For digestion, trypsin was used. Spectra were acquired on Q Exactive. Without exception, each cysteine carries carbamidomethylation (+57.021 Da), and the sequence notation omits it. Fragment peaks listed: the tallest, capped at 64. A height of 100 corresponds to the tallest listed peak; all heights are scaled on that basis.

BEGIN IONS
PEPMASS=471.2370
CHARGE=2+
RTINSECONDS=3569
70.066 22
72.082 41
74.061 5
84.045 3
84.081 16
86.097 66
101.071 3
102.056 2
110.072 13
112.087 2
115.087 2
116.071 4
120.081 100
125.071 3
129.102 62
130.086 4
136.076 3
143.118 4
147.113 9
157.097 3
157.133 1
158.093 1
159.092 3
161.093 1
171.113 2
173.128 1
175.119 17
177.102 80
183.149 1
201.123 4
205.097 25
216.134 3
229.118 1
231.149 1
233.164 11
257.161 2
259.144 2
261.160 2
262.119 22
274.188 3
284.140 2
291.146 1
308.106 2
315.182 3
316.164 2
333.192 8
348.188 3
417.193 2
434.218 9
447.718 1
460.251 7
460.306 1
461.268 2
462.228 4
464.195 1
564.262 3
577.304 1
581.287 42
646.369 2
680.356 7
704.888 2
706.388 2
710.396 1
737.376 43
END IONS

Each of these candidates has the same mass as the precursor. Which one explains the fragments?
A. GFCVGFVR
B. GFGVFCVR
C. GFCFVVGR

GFGVFCVR, candidate B.

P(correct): 99%
Peak assignments:
- 72.082: immonium V
- 112.087: immonium R-NH3
- 120.081: immonium F
- 129.102: internal-GV-CO
- 157.097: internal-GV
- 158.093: y1-NH3
- 175.119: y1
- 177.102: a2
- 205.097: b2
- 257.161: y2-NH3
- 262.119: b3
- 274.188: y2
- 291.146: y4++
- 308.106: internal-FC
- 417.193: y3-NH3
- 434.218: y3
- 462.228: prec-H2O++
- 464.195: internal-GVFC
- 564.262: y4-NH3
- 581.287: y4
- 680.356: y5
- 737.376: y6